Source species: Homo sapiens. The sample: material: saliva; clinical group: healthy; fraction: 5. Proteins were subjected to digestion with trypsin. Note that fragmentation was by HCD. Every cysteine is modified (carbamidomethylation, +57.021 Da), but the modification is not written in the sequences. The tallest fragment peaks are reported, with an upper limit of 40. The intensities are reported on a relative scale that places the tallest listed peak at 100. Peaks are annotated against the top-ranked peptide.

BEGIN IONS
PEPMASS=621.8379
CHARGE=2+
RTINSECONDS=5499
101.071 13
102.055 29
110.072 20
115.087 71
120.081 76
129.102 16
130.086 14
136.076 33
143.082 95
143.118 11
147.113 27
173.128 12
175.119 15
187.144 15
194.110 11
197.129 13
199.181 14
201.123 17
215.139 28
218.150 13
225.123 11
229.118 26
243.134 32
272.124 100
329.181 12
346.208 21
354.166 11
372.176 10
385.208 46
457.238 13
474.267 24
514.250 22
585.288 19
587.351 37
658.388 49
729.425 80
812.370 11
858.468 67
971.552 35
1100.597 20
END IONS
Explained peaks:
mz,ion
147.113,y1 +K
218.150,y2 +A
346.208,y3 +Q
474.267,y4 +Q
587.351,y5 +L
658.388,y6 +A
729.425,y7 +A
858.468,y8 +E
971.552,y9 +L
1100.597,y10 +E
143.082,b1 +(carb)-V
272.124,b2 +E
385.208,b3 +L
514.250,b4 +E
585.288,b5 +A
129.102,y1-H2O
130.086,y1-NH3
201.123,y2-NH3
329.181,y3-NH3
457.238,y4-NH3
115.087,a1
215.139,EL-CO internal
225.123,EL-H2O internal
243.134,EL internal
354.166,ELE-H2O internal
372.176,ELE internal
101.071,imm(Q)
102.055,imm(E)
Peptide call: (carb)-VELEAALQQAK
Reliability: 0.99
Lower-ranked matches: -
Molecular formula: C53H91N15O19
Theoretical neutral mass: 1241.6616 Da
Matched intensity: 78%
Bond coverage: 10 of 10
Measured neutral mass: 1241.661 Da
Residues whose order the peaks leave open: none